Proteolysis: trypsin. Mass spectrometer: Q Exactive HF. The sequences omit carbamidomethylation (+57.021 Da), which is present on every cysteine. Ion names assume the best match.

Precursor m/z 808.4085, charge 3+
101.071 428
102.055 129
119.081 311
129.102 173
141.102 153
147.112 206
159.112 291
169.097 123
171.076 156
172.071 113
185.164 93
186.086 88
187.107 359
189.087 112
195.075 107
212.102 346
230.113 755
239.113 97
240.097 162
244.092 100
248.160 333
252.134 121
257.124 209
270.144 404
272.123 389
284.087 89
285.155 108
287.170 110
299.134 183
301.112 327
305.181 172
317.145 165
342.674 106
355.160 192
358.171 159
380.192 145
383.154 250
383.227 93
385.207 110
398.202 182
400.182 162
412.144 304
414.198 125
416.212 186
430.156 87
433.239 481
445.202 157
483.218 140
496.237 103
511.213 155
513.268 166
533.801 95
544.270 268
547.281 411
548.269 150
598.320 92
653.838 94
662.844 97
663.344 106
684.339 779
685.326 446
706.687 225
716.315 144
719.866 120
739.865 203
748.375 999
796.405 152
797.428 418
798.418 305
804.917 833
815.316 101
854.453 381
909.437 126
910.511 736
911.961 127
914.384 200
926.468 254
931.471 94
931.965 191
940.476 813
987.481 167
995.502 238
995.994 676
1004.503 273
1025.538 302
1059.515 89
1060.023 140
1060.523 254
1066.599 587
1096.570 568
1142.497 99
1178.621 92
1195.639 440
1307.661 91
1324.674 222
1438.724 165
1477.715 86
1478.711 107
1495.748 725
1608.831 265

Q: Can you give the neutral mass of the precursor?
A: The expression (m/z − 1.00728) × 3 evaluates to 2422.204 Da.

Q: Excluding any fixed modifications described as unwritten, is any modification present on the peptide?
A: Yes. On the peptide: deamidation on N19.

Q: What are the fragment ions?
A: y1 +K at 147.112; y2 +T at 248.160; y4 +GQ at 433.239; y5 +N(+0.98) at 548.269; y6 +H at 685.326; y8 +QL at 926.468; y9 +V at 1025.538; y9^2 at 513.268; y10 +A at 1096.570; y11 +V at 1195.639; y11^2 at 598.320; y12 +E at 1324.674; y12^2 at 662.844; y13 +N at 1438.724; y13^2 at 719.866; y14 +G at 1495.748; y14^2 at 748.375; y15 +L at 1608.831; y15^2 at 804.917; y16^2 +V at 854.453; y17^2 +D at 911.961; y18^2 +G at 940.476; y19^2 +Q at 1004.503; b2 +VS at 187.107; b4 +TQ at 416.212; b5 +Q at 544.270; b7 +GD at 716.315; b19^2 at 995.994; y1-H2O at 129.102; y8-NH3 at 909.437; y11-NH3 at 1178.621; y12-NH3 at 1307.661; y12-H2O^2 at 653.838; y14-NH3 at 1478.711; y14-NH3^2 at 739.865; y15-NH3^2 at 796.405; y18-H2O^2 at 931.471; y18-NH3^2 at 931.965; y19-H2O^2 at 995.502; y20-NH3^2 at 1060.023; b2-H2O at 169.097; b3-H2O at 270.144; b4-H2O at 398.202; b19-NH3^2 at 987.481; a2 at 159.112; int. ST-H2O at 171.076; int. GN at 172.071; int. QG at 186.086; int. ST at 189.087; int. TQ-H2O at 212.102; int. TQ at 230.113; int. NE at 244.092; int. QQ at 257.124; int. GDV at 272.123; int. LGN at 285.155; int. STQ-H2O at 299.134; int. QGD at 301.112; int. STQ at 317.145; int. TQQ at 358.171; int. GDVL at 385.207; int. QGDV at 400.182; int. LGNE at 414.198; int. STQQ at 445.202; imm(Q) at 101.071; imm(E) at 102.055; y12^2+i at 663.344; y20-NH3^2+i at 1060.523

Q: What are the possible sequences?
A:
  VSTQQGDVLGNEVAVQLHN(+0.98)GQTK (fairly high, 90%)
  VSTQQGDVLGNEVAVQ(+0.98)LHNGQTK (very low, 10%)
The fragments leave the site open.

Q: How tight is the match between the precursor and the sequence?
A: The calculated value is m/z 808.4102, and the resulting error is -2.1 ppm.

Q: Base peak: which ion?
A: Assignment for m/z 748.375: y14^2, i.e. the last 14 residues (GNEVAVQLHNGQTK), charge 2+.

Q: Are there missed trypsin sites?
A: None were missed.

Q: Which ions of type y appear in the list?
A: y1, y2, y4, y5, y6, y8, y9, y10, y11, y12, y13, y14, y15, y16, y17, y18 and y19.